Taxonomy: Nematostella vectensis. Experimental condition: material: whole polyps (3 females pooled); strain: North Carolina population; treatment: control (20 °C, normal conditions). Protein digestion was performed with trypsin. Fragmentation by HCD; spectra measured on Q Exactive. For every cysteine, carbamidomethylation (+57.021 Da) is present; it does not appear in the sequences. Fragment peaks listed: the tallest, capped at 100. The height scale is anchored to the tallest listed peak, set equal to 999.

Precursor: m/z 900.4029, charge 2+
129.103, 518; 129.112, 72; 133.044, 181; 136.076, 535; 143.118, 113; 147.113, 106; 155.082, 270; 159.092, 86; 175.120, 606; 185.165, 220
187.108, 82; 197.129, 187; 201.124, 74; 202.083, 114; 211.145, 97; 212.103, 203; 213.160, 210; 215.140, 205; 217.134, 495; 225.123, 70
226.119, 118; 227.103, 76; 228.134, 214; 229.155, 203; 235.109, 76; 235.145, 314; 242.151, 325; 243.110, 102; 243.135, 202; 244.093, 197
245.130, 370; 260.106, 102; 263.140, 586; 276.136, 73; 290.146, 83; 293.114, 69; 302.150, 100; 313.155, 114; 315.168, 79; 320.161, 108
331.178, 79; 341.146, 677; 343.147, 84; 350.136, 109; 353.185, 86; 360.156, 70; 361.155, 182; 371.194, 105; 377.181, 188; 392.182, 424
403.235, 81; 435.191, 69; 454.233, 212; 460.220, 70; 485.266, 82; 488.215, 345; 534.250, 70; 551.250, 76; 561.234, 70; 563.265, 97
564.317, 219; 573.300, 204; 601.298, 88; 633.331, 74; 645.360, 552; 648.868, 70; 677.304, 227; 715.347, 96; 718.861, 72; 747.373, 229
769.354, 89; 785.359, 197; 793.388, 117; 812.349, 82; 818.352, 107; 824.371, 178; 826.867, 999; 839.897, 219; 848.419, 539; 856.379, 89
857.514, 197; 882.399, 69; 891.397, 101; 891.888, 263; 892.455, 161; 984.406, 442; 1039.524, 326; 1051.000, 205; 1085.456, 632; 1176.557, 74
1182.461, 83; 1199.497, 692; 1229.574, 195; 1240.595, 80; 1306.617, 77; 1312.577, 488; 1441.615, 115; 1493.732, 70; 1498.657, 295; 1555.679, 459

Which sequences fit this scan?
FPGGELNTCFNCLDR
Estimated confidence: almost certain

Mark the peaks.
133.04 -> immonium C(cam); 175.12 -> y1; 212.10 -> internal PGG; 217.13 -> a2; 244.09 -> internal GGE; 245.13 -> b2; 290.15 -> y2; 302.15 -> b3; 341.15 -> internal PGGE; 403.24 -> y3; 454.23 -> internal PGGEL; 460.22 -> a5; 488.22 -> b5; 563.27 -> y4; 601.30 -> b6; 677.30 -> y5; 715.35 -> b7; 818.35 -> y14-NH3 2+; 824.37 -> y6; 826.87 -> y14 2+; 891.40 -> prec-H2O 2+; 891.89 -> prec-NH3 2+; 984.41 -> y7; 1085.46 -> y8; 1182.46 -> y9-NH3; 1199.50 -> y9; 1312.58 -> y10; 1441.62 -> y11; 1498.66 -> y12; 1555.68 -> y13

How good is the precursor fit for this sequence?
Compared with the calculated m/z (900.3956), the error amounts to +8.1 ppm.

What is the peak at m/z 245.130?
That's b2 at m/z 245.130, in other words the first 2 residues (FP), charge 1+.

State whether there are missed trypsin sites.
There are none.